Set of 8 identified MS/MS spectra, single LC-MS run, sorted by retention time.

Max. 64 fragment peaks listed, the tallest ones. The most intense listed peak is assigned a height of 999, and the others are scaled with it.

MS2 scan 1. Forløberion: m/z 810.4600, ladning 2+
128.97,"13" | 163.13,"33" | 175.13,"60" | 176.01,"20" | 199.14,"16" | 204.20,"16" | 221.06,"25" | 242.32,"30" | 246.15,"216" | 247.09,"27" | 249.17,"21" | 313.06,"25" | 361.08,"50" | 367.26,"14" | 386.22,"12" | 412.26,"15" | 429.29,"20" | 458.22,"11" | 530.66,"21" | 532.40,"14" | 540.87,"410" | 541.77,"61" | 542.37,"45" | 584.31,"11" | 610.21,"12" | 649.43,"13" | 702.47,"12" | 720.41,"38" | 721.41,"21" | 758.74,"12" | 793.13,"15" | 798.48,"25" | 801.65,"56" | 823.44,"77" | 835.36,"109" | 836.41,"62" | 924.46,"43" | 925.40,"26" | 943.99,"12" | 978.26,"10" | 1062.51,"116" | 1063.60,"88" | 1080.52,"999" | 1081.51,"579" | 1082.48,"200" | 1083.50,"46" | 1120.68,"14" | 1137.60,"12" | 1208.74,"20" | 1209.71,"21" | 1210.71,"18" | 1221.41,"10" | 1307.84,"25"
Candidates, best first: {"QLAVAEGKPPEAPKGK": "90%"}
Peak annotations:
128.97,"13" = unassigned | 163.13,"33" = unassigned | 175.13,"60" = unassigned | 176.01,"20" = unassigned | 199.14,"16" = unassigned | 204.20,"16" = y2 | 221.06,"25" = unassigned | 242.32,"30" = b2 | 246.15,"216" = unassigned | 247.09,"27" = unassigned | 249.17,"21" = unassigned | 313.06,"25" = b3 | 361.08,"50" = unassigned | 367.26,"14" = unassigned | 386.22,"12" = unassigned | 412.26,"15" = unassigned | 429.29,"20" = unassigned | 458.22,"11" = unassigned | 530.66,"21" = unassigned | 532.40,"14" = unassigned | 540.87,"410" = unassigned | 541.77,"61" = unassigned | 542.37,"45" = unassigned | 584.31,"11" = unassigned | 610.21,"12" = unassigned | 649.43,"13" = unassigned | 702.47,"12" = unassigned | 720.41,"38" = unassigned | 721.41,"21" = unassigned | 758.74,"12" = unassigned | 793.13,"15" = unassigned | 798.48,"25" = unassigned | 801.65,"56" = prec-H2O^2 | 823.44,"77" = y8 | 835.36,"109" = unassigned | 836.41,"62" = unassigned | 924.46,"43" = unassigned | 925.40,"26" = unassigned | 943.99,"12" = unassigned | 978.26,"10" = unassigned | 1062.51,"116" = unassigned | 1063.60,"88" = unassigned | 1080.52,"999" = unassigned | 1081.51,"579" = unassigned | 1082.48,"200" = unassigned | 1083.50,"46" = unassigned | 1120.68,"14" = unassigned | 1137.60,"12" = unassigned | 1208.74,"20" = unassigned | 1209.71,"21" = unassigned | 1210.71,"18" = unassigned | 1221.41,"10" = unassigned | 1307.84,"25" = y13

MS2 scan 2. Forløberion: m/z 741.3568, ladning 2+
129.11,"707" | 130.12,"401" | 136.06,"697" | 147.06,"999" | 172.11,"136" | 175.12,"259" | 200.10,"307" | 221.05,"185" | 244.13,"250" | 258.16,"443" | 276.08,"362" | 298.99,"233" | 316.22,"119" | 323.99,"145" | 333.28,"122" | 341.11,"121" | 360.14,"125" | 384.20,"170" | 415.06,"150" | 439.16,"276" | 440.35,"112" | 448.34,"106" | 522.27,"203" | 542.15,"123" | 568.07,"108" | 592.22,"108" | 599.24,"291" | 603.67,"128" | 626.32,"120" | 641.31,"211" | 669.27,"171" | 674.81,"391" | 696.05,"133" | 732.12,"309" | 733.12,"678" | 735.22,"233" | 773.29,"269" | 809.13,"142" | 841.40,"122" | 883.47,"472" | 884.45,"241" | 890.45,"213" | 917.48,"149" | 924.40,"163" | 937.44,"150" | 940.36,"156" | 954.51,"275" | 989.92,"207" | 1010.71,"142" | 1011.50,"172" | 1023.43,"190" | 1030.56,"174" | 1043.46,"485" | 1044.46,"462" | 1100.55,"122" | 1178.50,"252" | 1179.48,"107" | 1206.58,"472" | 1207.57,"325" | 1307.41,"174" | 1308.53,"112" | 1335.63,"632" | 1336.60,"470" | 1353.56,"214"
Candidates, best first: {"NLRQELEGCYEK": "90%"}
Peak annotations:
129.11,"707" = y1-H2O | 130.12,"401" = unassigned | 136.06,"697" = imm Y | 147.06,"999" = y1 | 172.11,"136" = unassigned | 175.12,"259" = unassigned | 200.10,"307" = a2 | 221.05,"185" = unassigned | 244.13,"250" = unassigned | 258.16,"443" = y2-H2O | 276.08,"362" = y2 | 298.99,"233" = unassigned | 316.22,"119" = unassigned | 323.99,"145" = unassigned | 333.28,"122" = unassigned | 341.11,"121" = unassigned | 360.14,"125" = unassigned | 384.20,"170" = b3 | 415.06,"150" = unassigned | 439.16,"276" = y3 | 440.35,"112" = y3 iso1 | 448.34,"106" = unassigned | 522.27,"203" = b9^2 | 542.15,"123" = y4 | 568.07,"108" = unassigned | 592.22,"108" = unassigned | 599.24,"291" = y5 | 603.67,"128" = unassigned | 626.32,"120" = unassigned | 641.31,"211" = b5 | 669.27,"171" = unassigned | 674.81,"391" = unassigned | 696.05,"133" = unassigned | 732.12,"309" = prec-H2O^2 | 733.12,"678" = unassigned | 735.22,"233" = unassigned | 773.29,"269" = unassigned | 809.13,"142" = unassigned | 841.40,"122" = y7 | 883.47,"472" = b7 | 884.45,"241" = b7 iso1 | 890.45,"213" = unassigned | 917.48,"149" = unassigned | 924.40,"163" = unassigned | 937.44,"150" = unassigned | 940.36,"156" = b8 | 954.51,"275" = unassigned | 989.92,"207" = unassigned | 1010.71,"142" = unassigned | 1011.50,"172" = unassigned | 1023.43,"190" = unassigned | 1030.56,"174" = unassigned | 1043.46,"485" = b9 | 1044.46,"462" = unassigned | 1100.55,"122" = unassigned | 1178.50,"252" = a10 | 1179.48,"107" = unassigned | 1206.58,"472" = b10 | 1207.57,"325" = b10 iso1 | 1307.41,"174" = unassigned | 1308.53,"112" = unassigned | 1335.63,"632" = b11 | 1336.60,"470" = b11 iso1 | 1353.56,"214" = unassigned

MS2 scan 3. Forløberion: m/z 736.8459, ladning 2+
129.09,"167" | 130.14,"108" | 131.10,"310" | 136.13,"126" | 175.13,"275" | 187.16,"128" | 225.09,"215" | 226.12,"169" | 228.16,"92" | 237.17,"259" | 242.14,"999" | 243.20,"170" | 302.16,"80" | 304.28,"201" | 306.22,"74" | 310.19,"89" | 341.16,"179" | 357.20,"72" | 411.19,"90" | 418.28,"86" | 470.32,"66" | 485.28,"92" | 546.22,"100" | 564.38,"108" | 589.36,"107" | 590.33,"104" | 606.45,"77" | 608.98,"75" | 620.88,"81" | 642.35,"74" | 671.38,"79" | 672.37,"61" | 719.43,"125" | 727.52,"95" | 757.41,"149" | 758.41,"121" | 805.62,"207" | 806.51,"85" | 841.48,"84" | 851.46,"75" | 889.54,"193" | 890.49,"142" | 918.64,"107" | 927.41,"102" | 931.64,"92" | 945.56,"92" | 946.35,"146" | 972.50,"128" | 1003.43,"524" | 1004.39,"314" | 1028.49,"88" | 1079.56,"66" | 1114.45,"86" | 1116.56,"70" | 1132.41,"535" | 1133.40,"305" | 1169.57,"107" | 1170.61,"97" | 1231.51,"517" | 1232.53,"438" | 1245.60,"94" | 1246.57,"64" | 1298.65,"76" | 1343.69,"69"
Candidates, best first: {"LQVEGGGCSGFQYK": "90%"}
Peak annotations:
129.09,"167" = y1-H2O | 130.14,"108" = unassigned | 131.10,"310" = unassigned | 136.13,"126" = imm Y | 175.13,"275" = unassigned | 187.16,"128" = unassigned | 225.09,"215" = b2-NH3 | 226.12,"169" = unassigned | 228.16,"92" = unassigned | 237.17,"259" = unassigned | 242.14,"999" = b2 | 243.20,"170" = unassigned | 302.16,"80" = unassigned | 304.28,"201" = unassigned | 306.22,"74" = unassigned | 310.19,"89" = y2 | 341.16,"179" = b3 | 357.20,"72" = unassigned | 411.19,"90" = unassigned | 418.28,"86" = unassigned | 470.32,"66" = b4 | 485.28,"92" = unassigned | 546.22,"100" = unassigned | 564.38,"108" = unassigned | 589.36,"107" = unassigned | 590.33,"104" = unassigned | 606.45,"77" = unassigned | 608.98,"75" = unassigned | 620.88,"81" = unassigned | 642.35,"74" = y5 | 671.38,"79" = y13-H2O^2 | 672.37,"61" = unassigned | 719.43,"125" = unassigned | 727.52,"95" = unassigned | 757.41,"149" = unassigned | 758.41,"121" = unassigned | 805.62,"207" = unassigned | 806.51,"85" = unassigned | 841.48,"84" = unassigned | 851.46,"75" = unassigned | 889.54,"193" = unassigned | 890.49,"142" = unassigned | 918.64,"107" = unassigned | 927.41,"102" = unassigned | 931.64,"92" = unassigned | 945.56,"92" = unassigned | 946.35,"146" = y9 | 972.50,"128" = unassigned | 1003.43,"524" = y10 | 1004.39,"314" = y10 iso1 | 1028.49,"88" = unassigned | 1079.56,"66" = unassigned | 1114.45,"86" = y11-H2O | 1116.56,"70" = unassigned | 1132.41,"535" = y11 | 1133.40,"305" = y11 iso1 | 1169.57,"107" = unassigned | 1170.61,"97" = unassigned | 1231.51,"517" = y12 | 1232.53,"438" = y12 iso1 | 1245.60,"94" = unassigned | 1246.57,"64" = unassigned | 1298.65,"76" = a13 | 1343.69,"69" = unassigned

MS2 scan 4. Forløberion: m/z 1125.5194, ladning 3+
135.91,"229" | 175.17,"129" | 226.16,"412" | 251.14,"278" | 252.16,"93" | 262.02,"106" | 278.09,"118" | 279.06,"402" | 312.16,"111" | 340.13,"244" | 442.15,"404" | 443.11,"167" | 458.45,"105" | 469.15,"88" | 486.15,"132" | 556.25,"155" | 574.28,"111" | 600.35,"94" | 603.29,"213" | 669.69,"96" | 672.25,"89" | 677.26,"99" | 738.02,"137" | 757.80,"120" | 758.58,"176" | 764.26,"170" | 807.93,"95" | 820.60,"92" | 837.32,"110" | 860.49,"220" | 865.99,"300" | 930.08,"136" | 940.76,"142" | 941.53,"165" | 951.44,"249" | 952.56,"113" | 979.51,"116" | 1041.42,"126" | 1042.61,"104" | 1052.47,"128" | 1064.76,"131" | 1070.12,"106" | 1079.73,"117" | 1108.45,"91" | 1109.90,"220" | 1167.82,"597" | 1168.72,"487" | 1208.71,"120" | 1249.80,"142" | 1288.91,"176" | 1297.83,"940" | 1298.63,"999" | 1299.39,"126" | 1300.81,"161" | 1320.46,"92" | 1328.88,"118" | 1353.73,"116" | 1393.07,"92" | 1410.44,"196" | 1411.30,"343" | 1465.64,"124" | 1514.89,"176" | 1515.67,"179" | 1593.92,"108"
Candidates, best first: {"DYYNPQPYPSYEGGAGTPSGTAAAVAADKYHR": "90%"}
Peak annotations:
135.91,"229" = unassigned | 175.17,"129" = y1 | 226.16,"412" = unassigned | 251.14,"278" = a2 | 252.16,"93" = unassigned | 262.02,"106" = unassigned | 278.09,"118" = unassigned | 279.06,"402" = b2 | 312.16,"111" = y2 | 340.13,"244" = unassigned | 442.15,"404" = b3 | 443.11,"167" = b3 iso1 | 458.45,"105" = unassigned | 469.15,"88" = unassigned | 486.15,"132" = unassigned | 556.25,"155" = b4 | 574.28,"111" = unassigned | 600.35,"94" = unassigned | 603.29,"213" = y4 | 669.69,"96" = unassigned | 672.25,"89" = unassigned | 677.26,"99" = unassigned | 738.02,"137" = unassigned | 757.80,"120" = unassigned | 758.58,"176" = unassigned | 764.26,"170" = b6-NH3 | 807.93,"95" = unassigned | 820.60,"92" = unassigned | 837.32,"110" = y17^2 | 860.49,"220" = y7 | 865.99,"300" = unassigned | 930.08,"136" = unassigned | 940.76,"142" = y28^3 | 941.53,"165" = y8-H2O | 951.44,"249" = unassigned | 952.56,"113" = unassigned | 979.51,"116" = b18^2 | 1041.42,"126" = b8 | 1042.61,"104" = b8 iso1 | 1052.47,"128" = unassigned | 1064.76,"131" = unassigned | 1070.12,"106" = unassigned | 1079.73,"117" = unassigned | 1108.45,"91" = unassigned | 1109.90,"220" = unassigned | 1167.82,"597" = y24^2 | 1168.72,"487" = unassigned | 1208.71,"120" = b24^2 | 1249.80,"142" = unassigned | 1288.91,"176" = unassigned | 1297.83,"940" = y26^2 | 1298.63,"999" = unassigned | 1299.39,"126" = unassigned | 1300.81,"161" = unassigned | 1320.46,"92" = unassigned | 1328.88,"118" = unassigned | 1353.73,"116" = unassigned | 1393.07,"92" = unassigned | 1410.44,"196" = y28^2 | 1411.30,"343" = unassigned | 1465.64,"124" = unassigned | 1514.89,"176" = y15 | 1515.67,"179" = unassigned | 1593.92,"108" = unassigned

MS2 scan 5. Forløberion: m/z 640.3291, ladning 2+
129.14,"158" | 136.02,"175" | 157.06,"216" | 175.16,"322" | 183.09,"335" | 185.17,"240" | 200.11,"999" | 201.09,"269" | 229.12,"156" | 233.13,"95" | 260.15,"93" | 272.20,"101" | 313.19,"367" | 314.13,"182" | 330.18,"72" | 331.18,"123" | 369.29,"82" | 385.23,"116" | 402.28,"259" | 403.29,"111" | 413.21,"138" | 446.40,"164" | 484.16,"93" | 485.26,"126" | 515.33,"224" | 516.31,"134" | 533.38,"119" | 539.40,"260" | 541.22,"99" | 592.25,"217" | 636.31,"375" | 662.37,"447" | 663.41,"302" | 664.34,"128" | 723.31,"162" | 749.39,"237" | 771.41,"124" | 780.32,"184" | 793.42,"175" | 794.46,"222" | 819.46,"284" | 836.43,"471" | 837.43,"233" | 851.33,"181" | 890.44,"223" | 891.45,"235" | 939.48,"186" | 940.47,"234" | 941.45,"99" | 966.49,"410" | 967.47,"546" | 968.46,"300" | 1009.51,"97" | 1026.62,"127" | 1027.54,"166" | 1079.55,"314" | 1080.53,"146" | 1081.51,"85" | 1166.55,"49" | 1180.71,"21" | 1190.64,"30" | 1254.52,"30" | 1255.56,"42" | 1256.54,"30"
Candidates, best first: {"LAQMSICSSLAR": "90%"}
Peak annotations:
129.14,"158" = unassigned | 136.02,"175" = unassigned | 157.06,"216" = y1-H2O or a2 | 175.16,"322" = y1 | 183.09,"335" = unassigned | 185.17,"240" = b2 | 200.11,"999" = unassigned | 201.09,"269" = unassigned | 229.12,"156" = y2-NH3 | 233.13,"95" = unassigned | 260.15,"93" = unassigned | 272.20,"101" = unassigned | 313.19,"367" = b3 | 314.13,"182" = unassigned | 330.18,"72" = unassigned | 331.18,"123" = unassigned | 369.29,"82" = unassigned | 385.23,"116" = unassigned | 402.28,"259" = unassigned | 403.29,"111" = unassigned | 413.21,"138" = unassigned | 446.40,"164" = y4 | 484.16,"93" = y9^2 | 485.26,"126" = unassigned | 515.33,"224" = y5-H2O | 516.31,"134" = unassigned | 533.38,"119" = y5 | 539.40,"260" = unassigned | 541.22,"99" = unassigned | 592.25,"217" = unassigned | 636.31,"375" = y6 | 662.37,"447" = unassigned | 663.41,"302" = unassigned | 664.34,"128" = unassigned | 723.31,"162" = unassigned | 749.39,"237" = y7 | 771.41,"124" = unassigned | 780.32,"184" = unassigned | 793.42,"175" = unassigned | 794.46,"222" = unassigned | 819.46,"284" = unassigned | 836.43,"471" = y8 | 837.43,"233" = y8 iso1 | 851.33,"181" = unassigned | 890.44,"223" = unassigned | 891.45,"235" = unassigned | 939.48,"186" = unassigned | 940.47,"234" = unassigned | 941.45,"99" = unassigned | 966.49,"410" = unassigned | 967.47,"546" = y9 | 968.46,"300" = y9 iso1 | 1009.51,"97" = unassigned | 1026.62,"127" = unassigned | 1027.54,"166" = unassigned | 1079.55,"314" = unassigned | 1080.53,"146" = unassigned | 1081.51,"85" = unassigned | 1166.55,"49" = y11 | 1180.71,"21" = unassigned | 1190.64,"30" = unassigned | 1254.52,"30" = unassigned | 1255.56,"42" = unassigned | 1256.54,"30" = unassigned

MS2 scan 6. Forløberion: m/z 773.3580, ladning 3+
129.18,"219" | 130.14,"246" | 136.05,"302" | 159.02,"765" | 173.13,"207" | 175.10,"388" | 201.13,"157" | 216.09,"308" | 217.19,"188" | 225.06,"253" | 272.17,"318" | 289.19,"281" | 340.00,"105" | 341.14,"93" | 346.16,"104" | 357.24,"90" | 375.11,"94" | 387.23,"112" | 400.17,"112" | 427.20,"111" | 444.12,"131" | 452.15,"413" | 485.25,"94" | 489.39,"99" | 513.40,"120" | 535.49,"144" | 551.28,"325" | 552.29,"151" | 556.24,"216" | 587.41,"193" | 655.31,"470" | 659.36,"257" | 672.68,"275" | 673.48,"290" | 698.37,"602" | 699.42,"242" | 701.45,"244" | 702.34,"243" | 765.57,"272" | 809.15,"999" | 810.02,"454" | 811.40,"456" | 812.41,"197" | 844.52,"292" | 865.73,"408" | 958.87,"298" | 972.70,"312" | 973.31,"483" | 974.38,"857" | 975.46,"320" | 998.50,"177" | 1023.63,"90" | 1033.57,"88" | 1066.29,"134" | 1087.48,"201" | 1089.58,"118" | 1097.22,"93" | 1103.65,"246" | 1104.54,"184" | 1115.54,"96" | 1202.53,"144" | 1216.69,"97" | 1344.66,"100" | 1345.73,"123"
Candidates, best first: {"HSTTEVSCQNQEYLFVYGGR": "90%"}
Peak annotations:
129.18,"219" = unassigned | 130.14,"246" = unassigned | 136.05,"302" = imm Y | 159.02,"765" = unassigned | 173.13,"207" = unassigned | 175.10,"388" = y1 | 201.13,"157" = unassigned | 216.09,"308" = unassigned | 217.19,"188" = unassigned | 225.06,"253" = b2 | 272.17,"318" = unassigned | 289.19,"281" = y3 | 340.00,"105" = unassigned | 341.14,"93" = unassigned | 346.16,"104" = unassigned | 357.24,"90" = unassigned | 375.11,"94" = unassigned | 387.23,"112" = unassigned | 400.17,"112" = unassigned | 427.20,"111" = b4 | 444.12,"131" = unassigned | 452.15,"413" = y4 | 485.25,"94" = unassigned | 489.39,"99" = unassigned | 513.40,"120" = unassigned | 535.49,"144" = unassigned | 551.28,"325" = y5 | 552.29,"151" = y5 iso1 | 556.24,"216" = b5 | 587.41,"193" = unassigned | 655.31,"470" = b6 | 659.36,"257" = unassigned | 672.68,"275" = b12^2 | 673.48,"290" = y11^2 | 698.37,"602" = y6 | 699.42,"242" = y6 iso1 | 701.45,"244" = unassigned | 702.34,"243" = unassigned | 765.57,"272" = unassigned | 809.15,"999" = unassigned | 810.02,"454" = unassigned | 811.40,"456" = y7 | 812.41,"197" = y7 iso1 | 844.52,"292" = unassigned | 865.73,"408" = unassigned | 958.87,"298" = unassigned | 972.70,"312" = unassigned | 973.31,"483" = b9 | 974.38,"857" = y8 | 975.46,"320" = y8 iso1 | 998.50,"177" = unassigned | 1023.63,"90" = unassigned | 1033.57,"88" = unassigned | 1066.29,"134" = unassigned | 1087.48,"201" = b10 | 1089.58,"118" = unassigned | 1097.22,"93" = unassigned | 1103.65,"246" = y9 | 1104.54,"184" = y9 iso1 | 1115.54,"96" = unassigned | 1202.53,"144" = unassigned | 1216.69,"97" = unassigned | 1344.66,"100" = b12 | 1345.73,"123" = y11

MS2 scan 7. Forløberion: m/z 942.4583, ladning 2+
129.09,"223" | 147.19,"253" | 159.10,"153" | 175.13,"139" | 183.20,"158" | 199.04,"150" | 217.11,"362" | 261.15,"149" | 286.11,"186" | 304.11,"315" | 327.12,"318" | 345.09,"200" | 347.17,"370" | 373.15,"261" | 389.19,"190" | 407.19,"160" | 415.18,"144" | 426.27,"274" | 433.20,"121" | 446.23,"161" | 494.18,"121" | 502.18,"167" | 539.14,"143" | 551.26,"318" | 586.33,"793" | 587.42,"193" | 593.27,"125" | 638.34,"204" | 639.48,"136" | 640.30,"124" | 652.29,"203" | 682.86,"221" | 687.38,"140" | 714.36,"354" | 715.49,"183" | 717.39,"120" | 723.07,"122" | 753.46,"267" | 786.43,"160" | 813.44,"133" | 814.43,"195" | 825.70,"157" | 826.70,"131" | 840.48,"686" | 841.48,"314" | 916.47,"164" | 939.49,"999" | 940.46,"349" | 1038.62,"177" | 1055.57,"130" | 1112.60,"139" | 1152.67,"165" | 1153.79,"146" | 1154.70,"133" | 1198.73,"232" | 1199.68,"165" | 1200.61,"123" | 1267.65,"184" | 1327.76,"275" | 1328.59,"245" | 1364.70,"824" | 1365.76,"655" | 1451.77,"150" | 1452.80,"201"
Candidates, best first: {"LCSESPDNVVSTTGFSIK": "90%"}
Peak annotations:
129.09,"223" = y1-H2O | 147.19,"253" = y1 | 159.10,"153" = unassigned | 175.13,"139" = unassigned | 183.20,"158" = unassigned | 199.04,"150" = b2-H2O | 217.11,"362" = b2 | 261.15,"149" = unassigned | 286.11,"186" = b3-H2O | 304.11,"315" = b3 | 327.12,"318" = unassigned | 345.09,"200" = unassigned | 347.17,"370" = y3 | 373.15,"261" = unassigned | 389.19,"190" = unassigned | 407.19,"160" = unassigned | 415.18,"144" = b4-H2O | 426.27,"274" = unassigned | 433.20,"121" = b4 | 446.23,"161" = unassigned | 494.18,"121" = y4 | 502.18,"167" = b5-H2O | 539.14,"143" = unassigned | 551.26,"318" = y5 | 586.33,"793" = unassigned | 587.42,"193" = unassigned | 593.27,"125" = unassigned | 638.34,"204" = unassigned | 639.48,"136" = unassigned | 640.30,"124" = unassigned | 652.29,"203" = y6 | 682.86,"221" = y13^2 | 687.38,"140" = unassigned | 714.36,"354" = b7-H2O | 715.49,"183" = b7-H2O iso1 | 717.39,"120" = unassigned | 723.07,"122" = unassigned | 753.46,"267" = y7 | 786.43,"160" = unassigned | 813.44,"133" = unassigned | 814.43,"195" = unassigned | 825.70,"157" = unassigned | 826.70,"131" = unassigned | 840.48,"686" = y8 | 841.48,"314" = y8 iso1 | 916.47,"164" = unassigned | 939.49,"999" = y9 | 940.46,"349" = y9 iso1 | 1038.62,"177" = y10 | 1055.57,"130" = unassigned | 1112.60,"139" = unassigned | 1152.67,"165" = y11 | 1153.79,"146" = y11 iso1 | 1154.70,"133" = unassigned | 1198.73,"232" = unassigned | 1199.68,"165" = unassigned | 1200.61,"123" = unassigned | 1267.65,"184" = y12 | 1327.76,"275" = unassigned | 1328.59,"245" = unassigned | 1364.70,"824" = y13 | 1365.76,"655" = y13 iso1 | 1451.77,"150" = y14 | 1452.80,"201" = unassigned

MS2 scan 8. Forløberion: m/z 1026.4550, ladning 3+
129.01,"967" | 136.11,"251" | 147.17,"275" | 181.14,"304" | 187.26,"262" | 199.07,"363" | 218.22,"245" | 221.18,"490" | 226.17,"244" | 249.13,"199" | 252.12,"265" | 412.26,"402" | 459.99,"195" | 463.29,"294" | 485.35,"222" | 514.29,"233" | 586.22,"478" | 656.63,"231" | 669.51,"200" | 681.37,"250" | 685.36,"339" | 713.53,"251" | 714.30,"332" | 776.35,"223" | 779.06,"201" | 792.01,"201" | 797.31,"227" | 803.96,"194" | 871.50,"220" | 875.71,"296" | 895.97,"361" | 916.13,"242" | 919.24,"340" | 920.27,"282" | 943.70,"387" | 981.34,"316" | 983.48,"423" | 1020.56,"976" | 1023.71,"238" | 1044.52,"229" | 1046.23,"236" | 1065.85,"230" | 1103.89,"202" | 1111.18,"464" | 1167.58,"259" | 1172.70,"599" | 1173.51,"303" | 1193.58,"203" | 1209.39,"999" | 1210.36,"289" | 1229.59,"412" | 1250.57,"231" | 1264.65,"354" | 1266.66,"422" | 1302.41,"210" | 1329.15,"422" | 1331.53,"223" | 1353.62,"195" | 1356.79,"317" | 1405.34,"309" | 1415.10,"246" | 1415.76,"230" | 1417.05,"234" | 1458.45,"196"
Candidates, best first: {"EYKEAIHDMNFSNEDMIREFDNMAK": "90%"}
Peak annotations:
129.01,"967" = y1-H2O | 136.11,"251" = imm Y | 147.17,"275" = y1 | 181.14,"304" = unassigned | 187.26,"262" = unassigned | 199.07,"363" = unassigned | 218.22,"245" = y2 | 221.18,"490" = unassigned | 226.17,"244" = unassigned | 249.13,"199" = unassigned | 252.12,"265" = unassigned | 412.26,"402" = unassigned | 459.99,"195" = unassigned | 463.29,"294" = y4 | 485.35,"222" = unassigned | 514.29,"233" = unassigned | 586.22,"478" = unassigned | 656.63,"231" = unassigned | 669.51,"200" = unassigned | 681.37,"250" = unassigned | 685.36,"339" = y11^2 | 713.53,"251" = unassigned | 714.30,"332" = unassigned | 776.35,"223" = unassigned | 779.06,"201" = unassigned | 792.01,"201" = unassigned | 797.31,"227" = unassigned | 803.96,"194" = unassigned | 871.50,"220" = b7 | 875.71,"296" = unassigned | 895.97,"361" = unassigned | 916.13,"242" = unassigned | 919.24,"340" = unassigned | 920.27,"282" = unassigned | 943.70,"387" = unassigned | 981.34,"316" = y16^2 | 983.48,"423" = y24^3 | 1020.56,"976" = prec-H2O^3 | 1023.71,"238" = unassigned | 1044.52,"229" = unassigned | 1046.23,"236" = unassigned | 1065.85,"230" = unassigned | 1103.89,"202" = unassigned | 1111.18,"464" = unassigned | 1167.58,"259" = unassigned | 1172.70,"599" = y19^2 | 1173.51,"303" = unassigned | 1193.58,"203" = unassigned | 1209.39,"999" = unassigned | 1210.36,"289" = unassigned | 1229.59,"412" = unassigned | 1250.57,"231" = b20^2 | 1264.65,"354" = y21^2 | 1266.66,"422" = unassigned | 1302.41,"210" = unassigned | 1329.15,"422" = y22^2 | 1331.53,"223" = unassigned | 1353.62,"195" = unassigned | 1356.79,"317" = unassigned | 1405.34,"309" = unassigned | 1415.10,"246" = unassigned | 1415.76,"230" = unassigned | 1417.05,"234" = unassigned | 1458.45,"196" = unassigned

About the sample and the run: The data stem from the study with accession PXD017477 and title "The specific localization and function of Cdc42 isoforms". Organism(s): Homo sapiens. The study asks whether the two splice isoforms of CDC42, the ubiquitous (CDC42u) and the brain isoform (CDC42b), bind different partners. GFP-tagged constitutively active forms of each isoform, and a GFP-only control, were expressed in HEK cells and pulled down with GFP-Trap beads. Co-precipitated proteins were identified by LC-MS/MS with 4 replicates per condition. Sample details: strain: HEK; material: cell lysate; extract: GFP-Trap immunoprecipitation, on-bead trypsin/LysC digest; time: 2 days after transfection. Protein cleavage by trypsin. Instrument = Orbitrap Fusion; fragmentation = HCD. Fragment masses are of low resolution, good to about 0.5 m/z.